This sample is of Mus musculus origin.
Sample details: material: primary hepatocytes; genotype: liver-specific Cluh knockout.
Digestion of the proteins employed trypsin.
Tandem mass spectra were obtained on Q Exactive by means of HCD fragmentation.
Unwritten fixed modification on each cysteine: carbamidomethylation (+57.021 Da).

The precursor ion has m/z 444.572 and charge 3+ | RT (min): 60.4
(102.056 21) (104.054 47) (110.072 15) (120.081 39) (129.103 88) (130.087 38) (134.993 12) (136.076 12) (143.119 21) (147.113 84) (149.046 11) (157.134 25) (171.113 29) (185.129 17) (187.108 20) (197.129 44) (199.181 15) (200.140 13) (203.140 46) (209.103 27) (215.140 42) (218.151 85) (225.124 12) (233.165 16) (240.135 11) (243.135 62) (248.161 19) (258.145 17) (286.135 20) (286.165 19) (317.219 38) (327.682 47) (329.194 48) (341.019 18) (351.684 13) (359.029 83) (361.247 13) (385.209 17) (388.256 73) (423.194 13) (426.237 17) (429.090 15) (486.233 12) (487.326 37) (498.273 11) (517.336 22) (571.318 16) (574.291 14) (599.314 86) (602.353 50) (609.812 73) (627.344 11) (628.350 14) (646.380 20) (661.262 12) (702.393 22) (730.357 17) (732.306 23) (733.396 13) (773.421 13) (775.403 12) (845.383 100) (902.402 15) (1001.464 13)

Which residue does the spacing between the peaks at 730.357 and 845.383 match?
Observed difference: 115.026. Matching residue: aspartate (D). Residue mass: 115.027.

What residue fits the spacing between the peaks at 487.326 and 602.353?
The spacing comes out at 115.027. That corresponds to aspartate (D), residue mass 115.027.

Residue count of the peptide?
12 residues.

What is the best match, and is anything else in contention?
LAREEMDVAVAK 99%

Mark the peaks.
{"y(1) +K": 147.113, "y(2) +A": 218.151, "y(3) +V": 317.219, "y(4) +A": 388.256, "y(5) +V": 487.326, "y(6) +D": 602.353, "y(7) +M": 733.396, "y(10)++ +REE": 574.291, "y(11)++ +A": 609.812, "b(2) +LA": 185.129, "b(5) +REE": 599.314, "b(6) +M": 730.357, "b(7) +D": 845.383, "b(7)++": 423.194, "y(1)-H2O": 129.103, "y(1)-NH3": 130.087, "y(2)-H2O": 200.140, "a(2)": 157.134, "a(5)": 571.318, "int. VA-CO": 143.119, "int. VA": 171.113, "int. DVAV": 385.209, "int. AREE": 486.233, "Imm-E": 102.056, "Imm-M": 104.054}

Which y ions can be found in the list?
y1, y2, y3, y4, y5, y6, y7, y10 and y11.

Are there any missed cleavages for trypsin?
The chain stayed uncut after R3, which makes 1.

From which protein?
Bifunctional coenzyme A synthase (Coasy, Q9DBL7), residues 450 to 461.

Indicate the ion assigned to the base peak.
m/z 845.383 corresponds to b(7), i.e. the first 7 residues (LAREEMD), charge 1+.